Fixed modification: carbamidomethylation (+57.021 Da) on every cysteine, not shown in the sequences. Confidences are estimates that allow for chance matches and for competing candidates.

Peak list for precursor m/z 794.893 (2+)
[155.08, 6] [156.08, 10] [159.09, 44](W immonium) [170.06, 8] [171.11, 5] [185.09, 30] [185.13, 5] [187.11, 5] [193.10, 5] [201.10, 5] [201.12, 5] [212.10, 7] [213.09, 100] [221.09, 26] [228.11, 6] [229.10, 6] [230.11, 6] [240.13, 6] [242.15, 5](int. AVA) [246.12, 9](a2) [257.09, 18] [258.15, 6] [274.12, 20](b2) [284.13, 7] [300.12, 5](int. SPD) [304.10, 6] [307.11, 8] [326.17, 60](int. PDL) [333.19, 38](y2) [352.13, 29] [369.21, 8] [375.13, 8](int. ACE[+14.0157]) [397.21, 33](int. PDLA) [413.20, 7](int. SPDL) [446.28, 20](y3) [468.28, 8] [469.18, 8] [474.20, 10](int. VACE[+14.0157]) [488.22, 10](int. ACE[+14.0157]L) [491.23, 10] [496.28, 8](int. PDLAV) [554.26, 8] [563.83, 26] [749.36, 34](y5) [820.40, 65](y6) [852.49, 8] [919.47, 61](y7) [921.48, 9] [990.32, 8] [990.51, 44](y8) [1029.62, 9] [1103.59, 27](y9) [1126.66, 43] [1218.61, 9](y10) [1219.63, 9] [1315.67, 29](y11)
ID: WSPDLAVACE[+14.0157]LWK (fairly confident, 90%)
Formula: C74H109N17O20S | Theoretical neutral mass: 1587.7756 Da | Intensity explained: 54% | Backbone bonds with an ion: 9 of 12 | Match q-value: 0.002

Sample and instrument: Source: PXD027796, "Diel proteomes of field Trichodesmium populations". Sample conditions: organism: Trichodesmium; material: colonies of mixed morphology; setting: open ocean surface, subtropical Atlantic; extract: SDS protein extract, tryptic digest. The proteins underwent trypsin digestion. MS/MS acquired on Q Exactive HF.